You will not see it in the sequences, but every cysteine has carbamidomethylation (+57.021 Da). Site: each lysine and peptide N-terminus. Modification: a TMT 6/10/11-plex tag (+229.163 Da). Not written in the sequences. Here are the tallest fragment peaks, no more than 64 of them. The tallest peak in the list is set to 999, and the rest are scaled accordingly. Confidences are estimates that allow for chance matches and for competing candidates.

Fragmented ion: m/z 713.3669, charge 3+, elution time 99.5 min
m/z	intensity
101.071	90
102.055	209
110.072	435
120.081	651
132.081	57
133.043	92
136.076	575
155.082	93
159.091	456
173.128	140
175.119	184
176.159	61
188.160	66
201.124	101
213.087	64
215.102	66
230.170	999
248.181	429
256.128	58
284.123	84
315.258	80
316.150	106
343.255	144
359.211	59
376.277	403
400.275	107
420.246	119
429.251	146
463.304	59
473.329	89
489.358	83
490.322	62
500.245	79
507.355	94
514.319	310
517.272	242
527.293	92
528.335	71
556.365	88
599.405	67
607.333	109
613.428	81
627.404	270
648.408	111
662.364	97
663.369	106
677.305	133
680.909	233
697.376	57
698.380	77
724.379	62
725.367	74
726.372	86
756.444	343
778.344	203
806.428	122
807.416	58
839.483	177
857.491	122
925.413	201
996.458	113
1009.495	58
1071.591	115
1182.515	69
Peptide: GINLETVDAAFTCPGTSR
Confidence: 0.98
Alternatives: none
Formula: C88[13C]4H149N24[15N]O31S
Precursor mass error: +5.2 ppm
Matched intensity: 46%
Cleavages seen: 13 of 17
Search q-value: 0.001
Specificity: one end was not made by the enzyme
Assignments: y1 175.12, y5 517.27, y6 677.31, y7 778.34, y8 925.41, y9 996.46, y11 1182.52, b2 400.28, b3 514.32, b4 627.40, b5 756.44, b6 857.49, b8 1071.59, y5-NH3 500.25, b6-H2O 839.48, a4 599.41, PGT internal 256.13, TVD internal 316.15, immonium E 102.06, immonium F 120.08, immonium C(cam) 133.04, whole tag 230.17

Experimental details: The sample under study is from Canis lupus familiaris. Conditions of this sample: material: blood plasma. Protease: trypsin. Which instrument? Q Exactive Plus.